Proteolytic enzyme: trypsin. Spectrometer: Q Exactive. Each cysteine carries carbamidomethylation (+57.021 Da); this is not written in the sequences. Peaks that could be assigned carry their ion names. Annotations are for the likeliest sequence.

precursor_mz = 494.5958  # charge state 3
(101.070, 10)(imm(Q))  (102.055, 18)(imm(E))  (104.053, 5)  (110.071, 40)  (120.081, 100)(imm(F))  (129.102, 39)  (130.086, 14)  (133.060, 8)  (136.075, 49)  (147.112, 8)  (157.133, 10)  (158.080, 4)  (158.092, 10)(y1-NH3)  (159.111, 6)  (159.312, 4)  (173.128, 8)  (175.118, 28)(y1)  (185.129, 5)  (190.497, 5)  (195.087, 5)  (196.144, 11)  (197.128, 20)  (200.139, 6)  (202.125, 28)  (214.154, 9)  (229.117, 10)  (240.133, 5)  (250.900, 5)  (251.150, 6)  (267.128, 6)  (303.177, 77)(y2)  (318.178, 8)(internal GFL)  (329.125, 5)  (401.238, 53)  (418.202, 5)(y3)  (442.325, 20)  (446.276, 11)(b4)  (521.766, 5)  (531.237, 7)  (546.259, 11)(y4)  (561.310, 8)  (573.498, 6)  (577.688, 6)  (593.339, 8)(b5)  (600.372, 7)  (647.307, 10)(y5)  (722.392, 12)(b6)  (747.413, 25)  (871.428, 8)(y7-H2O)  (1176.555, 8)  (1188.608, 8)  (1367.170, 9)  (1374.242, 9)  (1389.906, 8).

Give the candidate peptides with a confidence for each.
KGFLFELTQDQR
Assignment confidence: confident, 99%

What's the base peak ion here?
That's imm(F) at m/z 120.081, in other words the immonium ion of phenylalanine.

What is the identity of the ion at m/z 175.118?
That's y1 at m/z 175.118, in other words the last residue (R), charge 1+.

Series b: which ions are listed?
b4, b5 and b6.